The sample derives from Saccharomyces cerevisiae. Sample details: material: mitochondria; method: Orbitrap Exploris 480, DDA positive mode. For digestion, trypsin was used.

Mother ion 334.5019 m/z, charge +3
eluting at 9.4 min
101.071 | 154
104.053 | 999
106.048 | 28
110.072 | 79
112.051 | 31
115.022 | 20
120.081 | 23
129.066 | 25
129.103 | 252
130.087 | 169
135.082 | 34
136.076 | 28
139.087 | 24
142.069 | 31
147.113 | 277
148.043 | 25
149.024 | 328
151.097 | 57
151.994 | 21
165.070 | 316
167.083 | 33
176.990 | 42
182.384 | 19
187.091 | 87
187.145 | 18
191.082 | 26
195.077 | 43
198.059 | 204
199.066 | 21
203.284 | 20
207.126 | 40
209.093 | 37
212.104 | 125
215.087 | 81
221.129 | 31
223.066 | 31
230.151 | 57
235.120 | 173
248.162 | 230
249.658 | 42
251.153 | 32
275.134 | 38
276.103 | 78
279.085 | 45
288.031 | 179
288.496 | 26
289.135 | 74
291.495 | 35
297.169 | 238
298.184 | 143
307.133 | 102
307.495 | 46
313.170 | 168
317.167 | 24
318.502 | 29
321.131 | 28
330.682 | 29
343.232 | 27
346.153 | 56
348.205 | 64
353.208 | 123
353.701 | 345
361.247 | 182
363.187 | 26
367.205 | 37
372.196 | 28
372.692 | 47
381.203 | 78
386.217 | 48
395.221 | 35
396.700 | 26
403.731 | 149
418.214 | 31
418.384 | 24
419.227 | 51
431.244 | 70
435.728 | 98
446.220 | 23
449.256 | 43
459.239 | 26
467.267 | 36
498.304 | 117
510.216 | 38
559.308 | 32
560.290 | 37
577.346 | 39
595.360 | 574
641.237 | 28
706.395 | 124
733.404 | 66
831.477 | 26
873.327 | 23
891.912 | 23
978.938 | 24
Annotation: {"y1": 147.11, "y2": 248.16, "y3": 361.25, "y4": 498.30, "y4 2+": 249.66, "y5": 595.36, "y5 2+": 298.18, "y7 2+": 435.73, "b2": 279.09, "b5 2+": 321.13, "y1-H2O": 129.10, "y1-NH3": 130.09, "y2-H2O": 230.15, "y3-H2O": 343.23, "y5-H2O": 577.35, "y6-NH3": 706.40, "y6-H2O 2+": 353.21, "y6-NH3 2+": 353.70, "y7-CH4SO 2+": 403.73, "b2-CH4SO": 215.09, "p-CH4SO 3+": 313.17, "int PH-CO": 207.13, "int PH": 235.12, "int HL": 251.15, "int M(ox)Q": 276.10, "int PHL": 348.21, "int PHLT": 449.26, "int M(ox)QPH": 510.22, "imm Q": 101.07, "imm M": 104.05, "imm H": 110.07}
Interpretation: MM(ox)QPHLTK
Match confidence: 0.70
Could also be: M(ox)MQPHLTK - 0.25
The fragments leave the site open.
Protein: Thioredoxin-3, mitochondrial (TRX3, P25372); Observed mass: 1000.484 Da